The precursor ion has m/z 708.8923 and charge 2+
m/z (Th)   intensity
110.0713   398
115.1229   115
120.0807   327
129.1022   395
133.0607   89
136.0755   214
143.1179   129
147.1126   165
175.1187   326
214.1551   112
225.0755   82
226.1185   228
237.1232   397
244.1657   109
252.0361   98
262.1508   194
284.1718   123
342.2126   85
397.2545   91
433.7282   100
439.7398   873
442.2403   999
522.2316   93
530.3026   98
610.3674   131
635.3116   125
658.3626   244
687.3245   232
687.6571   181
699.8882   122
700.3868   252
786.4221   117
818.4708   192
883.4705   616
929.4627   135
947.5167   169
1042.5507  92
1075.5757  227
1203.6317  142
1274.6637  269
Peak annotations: 175.1187 is y1 +R, 262.1508 is y2 +S, 818.4708 is y8, 947.5167 is y9 +E, 1075.5757 is y10 +Q, 1203.6317 is y11 +Q, 1274.6637 is y12 +A, 214.1551 is b2 +K[+14.0157]A, 342.2126 is b3 +Q, 929.4627 is b9, 1042.5507 is b10 +L, 115.1229 is a1, 699.8882 is prec-H2O²⁺, 700.3868 is prec-NH3²⁺
Proposed peptides:
* K[+14.0157]AQQETSAALLSR 0.90
Formula: C59H105N19O21 | Calculated monoisotopic mass: 1415.7732 Da | Precursor error: -2.3 ppm | Intensity explained: 27%

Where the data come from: Proteolytic enzyme: trypsin. Fragmentation was carried out by HCD, with Orbitrap Exploris 480 as the instrument.